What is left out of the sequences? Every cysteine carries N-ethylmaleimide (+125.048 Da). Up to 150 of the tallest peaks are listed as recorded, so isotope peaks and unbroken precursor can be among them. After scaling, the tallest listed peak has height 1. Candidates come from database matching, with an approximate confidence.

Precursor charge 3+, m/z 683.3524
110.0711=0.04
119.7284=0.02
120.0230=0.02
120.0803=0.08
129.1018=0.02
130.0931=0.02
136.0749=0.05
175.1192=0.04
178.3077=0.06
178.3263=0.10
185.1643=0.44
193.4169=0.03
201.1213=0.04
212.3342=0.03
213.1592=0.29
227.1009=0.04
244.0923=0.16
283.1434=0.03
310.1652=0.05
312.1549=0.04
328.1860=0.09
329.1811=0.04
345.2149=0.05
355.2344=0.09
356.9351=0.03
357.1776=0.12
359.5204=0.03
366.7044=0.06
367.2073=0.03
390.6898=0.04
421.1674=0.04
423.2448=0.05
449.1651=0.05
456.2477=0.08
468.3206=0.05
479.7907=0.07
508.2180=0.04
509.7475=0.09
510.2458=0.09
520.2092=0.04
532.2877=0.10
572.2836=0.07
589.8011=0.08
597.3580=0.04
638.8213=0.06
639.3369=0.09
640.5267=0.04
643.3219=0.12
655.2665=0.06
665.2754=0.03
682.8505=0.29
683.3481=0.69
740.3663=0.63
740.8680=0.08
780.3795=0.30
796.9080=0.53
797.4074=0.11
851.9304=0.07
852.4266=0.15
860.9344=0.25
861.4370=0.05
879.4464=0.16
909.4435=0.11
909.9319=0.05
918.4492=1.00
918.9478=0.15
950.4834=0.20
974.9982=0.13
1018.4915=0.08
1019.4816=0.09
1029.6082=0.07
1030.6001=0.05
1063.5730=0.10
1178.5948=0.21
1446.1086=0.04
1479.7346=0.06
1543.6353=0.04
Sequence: VLDQLDSVDLAVHASFYR 99%
Modifications: none
Mass error: -1.0 ppm
Explained intensity: 68%
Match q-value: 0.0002
Measured neutral mass: 2047.035 Da
Order not shown by the fragments: D6-S7, S15-Y17
Annotation: 175.1192 (y1) | 572.2836 (y4) | 643.3219 (y5) | 780.3795 (y6) | 390.6898 (y6^2) | 879.4464 (y7) | 950.4834 (y8) | 1063.5730 (y9) | 532.2877 (y9^2) | 1178.5948 (y10) | 589.8011 (y10^2) | 639.3369 (y11^2) | 1479.7346 (y13) | 740.3663 (y13^2) | 796.9080 (y14^2) | 860.9344 (y15^2) | 918.4492 (y16^2) | 974.9982 (y17^2) | 213.1592 (b2) | 328.1860 (b3) | 456.2477 (b4) | 851.9304 (y15-H2O^2) | 852.4266 (y15-NH3^2) | 909.4435 (y16-H2O^2) | 909.9319 (y16-NH3^2) | 185.1643 (a2) | 244.0923 (internal DQ) | 357.1776 (internal LDQ) | 110.0711 (imm. H) | 120.0803 (imm. F) | 136.0749 (imm. Y) | 740.8680 (y13^2 isotope) | 797.4074 (y14^2 isotope) | 861.4370 (y15^2 isotope) | 918.9478 (y16^2 isotope)

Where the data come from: Species in the dataset: Yarrowia lipolytica and Rhodotorula toruloides. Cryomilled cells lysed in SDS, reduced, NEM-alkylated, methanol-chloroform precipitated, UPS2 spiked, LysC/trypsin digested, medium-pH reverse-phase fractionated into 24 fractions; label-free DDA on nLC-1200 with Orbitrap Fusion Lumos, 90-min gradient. Recorded for this sample: strain: IFO0880; material: cells; method: label-free data-dependent acquisition, Orbitrap Fusion Lumos. Proteins were subjected to digestion with trypsin. The technique used to fragment the peptides was HCD.